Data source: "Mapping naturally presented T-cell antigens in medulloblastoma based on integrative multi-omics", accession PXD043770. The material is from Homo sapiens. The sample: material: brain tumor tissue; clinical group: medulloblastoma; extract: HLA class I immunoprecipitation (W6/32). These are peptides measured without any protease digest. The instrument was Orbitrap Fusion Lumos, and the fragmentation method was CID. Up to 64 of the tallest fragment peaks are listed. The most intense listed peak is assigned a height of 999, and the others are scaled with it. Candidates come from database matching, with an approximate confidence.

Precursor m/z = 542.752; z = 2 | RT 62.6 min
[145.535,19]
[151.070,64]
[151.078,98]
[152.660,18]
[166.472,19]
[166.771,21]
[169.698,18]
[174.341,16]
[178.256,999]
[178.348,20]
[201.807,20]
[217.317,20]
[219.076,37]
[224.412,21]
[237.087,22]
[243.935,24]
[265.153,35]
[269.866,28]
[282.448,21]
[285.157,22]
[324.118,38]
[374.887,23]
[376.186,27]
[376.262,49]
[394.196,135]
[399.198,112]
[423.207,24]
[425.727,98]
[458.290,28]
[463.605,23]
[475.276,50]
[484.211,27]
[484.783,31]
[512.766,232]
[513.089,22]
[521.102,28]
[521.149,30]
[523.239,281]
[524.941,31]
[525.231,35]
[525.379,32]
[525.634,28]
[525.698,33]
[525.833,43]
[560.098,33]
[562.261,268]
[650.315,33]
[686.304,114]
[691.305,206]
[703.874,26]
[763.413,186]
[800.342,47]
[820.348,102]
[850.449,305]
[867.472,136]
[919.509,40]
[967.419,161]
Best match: GQVNYEEFV (secure)
Modified residues: none | Calculated monoisotopic mass: 1083.4873 Da | Explained intensity: 32% | Cleavages seen: 6 of 8 | Order not shown by the fragments: G1-V3
Peak annotations:
265.153,y2
285.157,b3
376.186,y3-H2O
394.196,y3
399.198,b4
523.239,y4
562.261,b5
686.304,y5
691.305,b6
800.342,y6
820.348,b7
967.419,b8